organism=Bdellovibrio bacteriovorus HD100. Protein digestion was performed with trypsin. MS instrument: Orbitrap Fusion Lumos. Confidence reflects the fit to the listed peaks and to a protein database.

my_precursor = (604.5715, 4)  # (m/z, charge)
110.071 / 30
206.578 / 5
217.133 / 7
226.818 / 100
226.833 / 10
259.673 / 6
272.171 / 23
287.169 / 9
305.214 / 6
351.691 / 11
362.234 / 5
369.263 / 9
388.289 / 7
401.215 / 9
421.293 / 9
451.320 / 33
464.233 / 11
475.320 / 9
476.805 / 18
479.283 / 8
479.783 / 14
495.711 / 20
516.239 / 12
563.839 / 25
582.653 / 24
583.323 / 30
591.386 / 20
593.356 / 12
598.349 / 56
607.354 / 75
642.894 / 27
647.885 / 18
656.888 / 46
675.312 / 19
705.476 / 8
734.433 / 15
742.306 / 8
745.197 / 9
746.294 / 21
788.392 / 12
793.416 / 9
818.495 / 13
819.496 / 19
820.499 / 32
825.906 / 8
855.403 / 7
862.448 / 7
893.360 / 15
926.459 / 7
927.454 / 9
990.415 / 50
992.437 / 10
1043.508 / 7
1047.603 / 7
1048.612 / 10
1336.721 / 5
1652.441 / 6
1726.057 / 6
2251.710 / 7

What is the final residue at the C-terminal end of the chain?
R = arginine.

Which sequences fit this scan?
1. [TMTpro]-K[TMTpro]SQSSSVIPFDDDEPR, 99%

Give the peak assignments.
y2 (272.171), y3 (401.215), y4 (516.239), y6 (746.294), y7 (893.360), y8 (990.415), y8^2+ (495.711), b1^2+ (369.263), b3^2+ (476.805), b5^2+ (563.839), b6^2+ (607.354), b7^2+ (656.888), b6-H2O^2+ (598.349), b7-H2O^2+ (647.885), whole tag (305.214)

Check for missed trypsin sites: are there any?
Number missed: 1, directly after K1.

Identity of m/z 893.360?
The ion y7 gives the peak at m/z 893.360; it corresponds to the last 7 residues (FDDDEPR), charge 1+.

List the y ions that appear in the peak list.
y2, y3, y4, y6, y7 and y8.